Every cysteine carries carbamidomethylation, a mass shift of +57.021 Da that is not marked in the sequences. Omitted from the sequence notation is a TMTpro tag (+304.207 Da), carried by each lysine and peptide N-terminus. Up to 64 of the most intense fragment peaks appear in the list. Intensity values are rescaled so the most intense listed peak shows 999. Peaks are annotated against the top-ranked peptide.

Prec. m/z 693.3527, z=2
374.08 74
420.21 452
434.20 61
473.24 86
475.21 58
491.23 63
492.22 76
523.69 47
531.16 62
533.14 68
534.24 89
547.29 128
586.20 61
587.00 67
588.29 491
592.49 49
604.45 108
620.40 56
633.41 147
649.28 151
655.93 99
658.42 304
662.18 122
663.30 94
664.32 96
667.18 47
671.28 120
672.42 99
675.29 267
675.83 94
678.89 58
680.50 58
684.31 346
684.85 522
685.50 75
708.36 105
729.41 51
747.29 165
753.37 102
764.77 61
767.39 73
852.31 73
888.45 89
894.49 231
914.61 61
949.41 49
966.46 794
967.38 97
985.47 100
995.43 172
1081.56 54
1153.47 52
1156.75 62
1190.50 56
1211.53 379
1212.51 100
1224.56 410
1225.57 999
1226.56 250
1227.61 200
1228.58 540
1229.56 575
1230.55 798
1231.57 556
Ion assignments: y4 (492.22), y6 +NF (753.37), y7 +V (852.31), y8 +N (966.46), b1 +D (420.21), b2 +N (534.24), b3 +V (633.41), b4 +N (747.29), b5 +F (894.49), b6 +T (995.43), b8 +SE (1211.53), y3-NH3 (374.08), y4-NH3 (475.21), y8-NH3 (949.41), b4-H2O (729.41), p-H2O²⁺ (684.31), y8 13C (967.38), b8 13C (1212.51)
Sequences that fit: {"DNVNFTSER": "99%"}
Chemical formula: C52[13C]7H93N15[15N]2O21
Precursor error: +0.1 ppm
Bonds covered: 7 of 8
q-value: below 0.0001
Taxon: Streptomyces formicae
Neutral mass: 1384.691 Da
Residues whose order the peaks leave open: S7-E8

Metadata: Origin (species): Streptomyces formicae. Recorded for this sample: material: whole-cell biomass; medium: SFM agar; time: 5 days growth. Cleavage enzyme: trypsin. These are CID spectra acquired on Orbitrap Eclipse. The fragment scans are low resolution (about ±0.5 m/z).